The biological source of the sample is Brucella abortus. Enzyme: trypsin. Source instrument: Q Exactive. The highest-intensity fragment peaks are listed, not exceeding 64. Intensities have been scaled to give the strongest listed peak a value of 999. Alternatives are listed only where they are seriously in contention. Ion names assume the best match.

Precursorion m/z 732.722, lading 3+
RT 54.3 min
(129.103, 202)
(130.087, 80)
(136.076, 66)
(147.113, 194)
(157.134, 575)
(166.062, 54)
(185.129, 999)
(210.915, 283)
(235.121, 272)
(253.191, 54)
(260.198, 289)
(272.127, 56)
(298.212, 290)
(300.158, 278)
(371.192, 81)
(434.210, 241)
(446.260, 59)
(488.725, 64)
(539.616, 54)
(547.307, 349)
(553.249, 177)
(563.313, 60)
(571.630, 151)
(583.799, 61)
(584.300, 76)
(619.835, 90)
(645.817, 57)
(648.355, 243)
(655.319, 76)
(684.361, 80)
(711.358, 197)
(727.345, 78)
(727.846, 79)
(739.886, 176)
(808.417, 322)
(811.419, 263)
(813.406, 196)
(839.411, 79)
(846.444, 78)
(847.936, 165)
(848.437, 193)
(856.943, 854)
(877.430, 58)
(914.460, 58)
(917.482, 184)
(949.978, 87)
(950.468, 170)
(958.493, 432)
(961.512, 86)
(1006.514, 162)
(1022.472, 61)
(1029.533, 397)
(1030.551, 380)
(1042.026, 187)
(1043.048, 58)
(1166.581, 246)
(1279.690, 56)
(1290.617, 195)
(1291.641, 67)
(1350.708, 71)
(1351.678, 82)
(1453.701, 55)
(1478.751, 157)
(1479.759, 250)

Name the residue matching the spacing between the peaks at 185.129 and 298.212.
The difference is 113.083, which corresponds to leucine or isoleucine (L/I), residue mass 113.084.

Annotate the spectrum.
147.113	y1 +K
260.198	y2 +L
446.260	y4 +GE
547.307	y5 +T
648.355	y6 +T
811.419	y7 +Y
958.493	y8 +F
1029.533	y9 +A
1166.581	y10 +H
583.799	y10++
1279.690	y11 +L
1350.708	y12 +A
1478.751	y14 +GA
739.886	y14++
808.417	y15++ +H
856.943	y16++ +P
914.460	y17++ +D
949.978	y18++ +A
1006.514	y19++ +L
1042.026	y20++ +A
185.129	b2 +IA
298.212	b3 +L
846.444	b9
917.482	b10 +A
1030.551	b11 +L
619.835	b13++ +HA
129.103	y1-H2O
130.087	y1-NH3
847.936	y16-H2O++
848.437	y16-NH3++
563.313	b6-H2O
684.361	b14-H2O++
157.134	a2
235.121	int PH
300.158	int LAD
371.192	int ALAD
136.076	immonium Y
584.300	y10++ 13C
1479.759	y14 13C

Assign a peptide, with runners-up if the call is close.
IALADPHGAALHAFYTTGELK
Certainty: 0.99
Alternative assignments: none close

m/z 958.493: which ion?
m/z 958.493 = y8; the last 8 residues (FYTTGELK), charge 1+.

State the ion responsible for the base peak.
Peak at m/z 185.129, assigned b2: the first 2 residues (IA), charge 1+.